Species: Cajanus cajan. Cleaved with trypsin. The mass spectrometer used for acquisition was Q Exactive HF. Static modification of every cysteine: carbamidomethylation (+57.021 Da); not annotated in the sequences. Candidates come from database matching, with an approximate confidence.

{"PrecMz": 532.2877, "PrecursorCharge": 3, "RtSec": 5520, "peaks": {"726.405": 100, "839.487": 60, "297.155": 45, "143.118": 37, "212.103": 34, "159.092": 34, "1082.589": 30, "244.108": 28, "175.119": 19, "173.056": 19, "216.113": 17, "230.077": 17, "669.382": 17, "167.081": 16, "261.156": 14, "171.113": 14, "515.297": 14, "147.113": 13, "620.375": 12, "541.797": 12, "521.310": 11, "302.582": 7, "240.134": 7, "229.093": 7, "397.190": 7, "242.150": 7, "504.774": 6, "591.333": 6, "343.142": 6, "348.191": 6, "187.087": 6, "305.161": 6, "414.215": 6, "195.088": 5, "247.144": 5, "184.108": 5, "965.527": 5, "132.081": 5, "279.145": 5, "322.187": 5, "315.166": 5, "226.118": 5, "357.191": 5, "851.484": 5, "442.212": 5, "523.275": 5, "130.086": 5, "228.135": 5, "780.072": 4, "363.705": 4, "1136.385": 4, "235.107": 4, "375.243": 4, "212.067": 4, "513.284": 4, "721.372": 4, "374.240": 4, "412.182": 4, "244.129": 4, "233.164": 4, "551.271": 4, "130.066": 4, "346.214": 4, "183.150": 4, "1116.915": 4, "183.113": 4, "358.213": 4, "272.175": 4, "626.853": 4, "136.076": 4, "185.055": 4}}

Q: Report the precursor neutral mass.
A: 1593.841 Da. Working: subtract the proton mass 1.00728 from the m/z, then multiply by 3.

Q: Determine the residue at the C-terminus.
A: Arginine, symbol R.

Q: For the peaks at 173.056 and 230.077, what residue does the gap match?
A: A residue mass of 57.021, that of glycine (G), matches the observed gap of 57.021.

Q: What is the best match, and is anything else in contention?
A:
  GDGIAVGWLGHPIFR, 0.99

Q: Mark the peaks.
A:
175.119  y1
322.187  y2
669.382  y5
726.405  y6
363.705  y6^2
839.487  y7
513.284  y8^2
1082.589  y9
541.797  y9^2
591.333  y10^2
626.853  y11^2
173.056  b2
230.077  b3
305.161  y2-NH3
515.297  y4-NH3
504.774  y8-NH3^2
212.067  b3-H2O
143.118  int. GI-CO
171.113  int. GI
195.088  int. GH
216.113  int. GW-CO
228.135  int. AVG
242.150  int. GIA
244.108  int. GW
357.191  int. GWL
358.213  int. PIF
414.215  int. AVGW
159.092  immonium W

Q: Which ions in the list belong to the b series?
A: b2 and b3.

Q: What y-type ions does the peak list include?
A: y1, y2, y5, y6, y7, y8, y9, y10 and y11.

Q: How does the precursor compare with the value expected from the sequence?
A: Expected m/z 532.2878; deviation -0.2 ppm.

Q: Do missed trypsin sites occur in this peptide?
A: No site was missed.